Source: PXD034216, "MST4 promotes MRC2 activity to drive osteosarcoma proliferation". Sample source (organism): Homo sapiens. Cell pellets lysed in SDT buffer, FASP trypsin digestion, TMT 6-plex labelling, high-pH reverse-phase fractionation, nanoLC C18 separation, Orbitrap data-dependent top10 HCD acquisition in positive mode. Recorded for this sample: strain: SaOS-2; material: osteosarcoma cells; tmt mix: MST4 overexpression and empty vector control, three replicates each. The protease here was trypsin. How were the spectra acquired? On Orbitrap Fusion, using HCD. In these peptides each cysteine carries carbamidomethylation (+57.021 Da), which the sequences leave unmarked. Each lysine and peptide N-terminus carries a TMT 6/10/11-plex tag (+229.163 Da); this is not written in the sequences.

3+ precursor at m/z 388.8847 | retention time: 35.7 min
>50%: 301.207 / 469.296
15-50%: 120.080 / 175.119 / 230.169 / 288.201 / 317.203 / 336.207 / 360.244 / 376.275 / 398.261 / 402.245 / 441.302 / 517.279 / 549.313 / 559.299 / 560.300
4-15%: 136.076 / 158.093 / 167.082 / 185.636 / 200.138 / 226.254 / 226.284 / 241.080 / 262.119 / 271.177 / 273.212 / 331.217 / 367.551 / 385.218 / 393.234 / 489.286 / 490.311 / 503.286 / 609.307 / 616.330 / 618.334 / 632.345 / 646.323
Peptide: APAM(ox)FNIR, probability 0.99
Molecular formula: C49[13C]4H86N13[15N]O13S; Theoretical neutral mass: 1163.6324 Da; Error: -0.1 ppm; Explained intensity: 63%; Cleavages seen: 7 of 7; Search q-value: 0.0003; Protein match: Small ribosomal subunit protein eS1 (RPS3A, P61247); Residues: 35-42; Order taken from the database: none
Fragment annotation:
120.080 → imm(F)
158.093 → y1-NH3
175.119 → y1
230.169 → whole tag
262.119 → int FN
271.177 → y2-NH3
273.212 → a1
288.201 → y2
301.207 → b1
367.551 → parent-CH4SO(3+)
385.218 → y3-NH3
398.261 → b2
402.245 → y3
441.302 → a3
469.296 → b3
549.313 → y4
616.330 → b4